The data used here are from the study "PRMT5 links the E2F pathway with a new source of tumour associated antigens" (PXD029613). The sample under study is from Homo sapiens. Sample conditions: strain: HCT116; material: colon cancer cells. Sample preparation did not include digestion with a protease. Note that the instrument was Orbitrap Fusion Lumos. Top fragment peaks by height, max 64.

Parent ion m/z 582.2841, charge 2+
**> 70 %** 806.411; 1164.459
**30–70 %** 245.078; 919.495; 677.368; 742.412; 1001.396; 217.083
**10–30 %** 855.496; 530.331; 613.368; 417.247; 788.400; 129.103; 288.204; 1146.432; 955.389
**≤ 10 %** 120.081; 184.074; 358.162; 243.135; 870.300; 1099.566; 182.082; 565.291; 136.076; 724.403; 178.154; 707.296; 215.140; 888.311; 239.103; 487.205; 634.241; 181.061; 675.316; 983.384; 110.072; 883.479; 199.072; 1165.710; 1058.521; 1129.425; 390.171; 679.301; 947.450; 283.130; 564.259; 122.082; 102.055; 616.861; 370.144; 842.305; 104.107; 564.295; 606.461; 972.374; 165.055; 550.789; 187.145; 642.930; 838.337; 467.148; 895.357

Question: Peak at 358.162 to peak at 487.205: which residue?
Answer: The residue mass of glutamate (E) is 129.043, which matches the gap of 129.043.

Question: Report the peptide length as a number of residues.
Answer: The peptide is 9 residues long.

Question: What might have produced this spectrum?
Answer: DEIEM[+15.9949]LERL - 99%

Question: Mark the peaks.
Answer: y6+ at 806.41; b2+ at 245.08; y7+ at 919.50; y5+ at 677.37; y6-CH4SO+ at 742.41; a2+ at 217.08; y7-CH4SO+ at 855.50; y4+ at 530.33; y5-CH4SO+ at 613.37; y3+ at 417.25; y6-H2O+ at 788.40; y2+ at 288.20; b3+ at 358.16; int. EI at 243.14; int. EI-CO at 215.14; b4+ at 487.21; b5+ at 634.24; int. IEM[+15.9949] at 390.17; imm E at 102.06

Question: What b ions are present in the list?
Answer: b2, b3, b4 and b5.

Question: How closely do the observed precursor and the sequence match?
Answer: The mass error is -0.3 ppm, as the calculated m/z is 582.2843.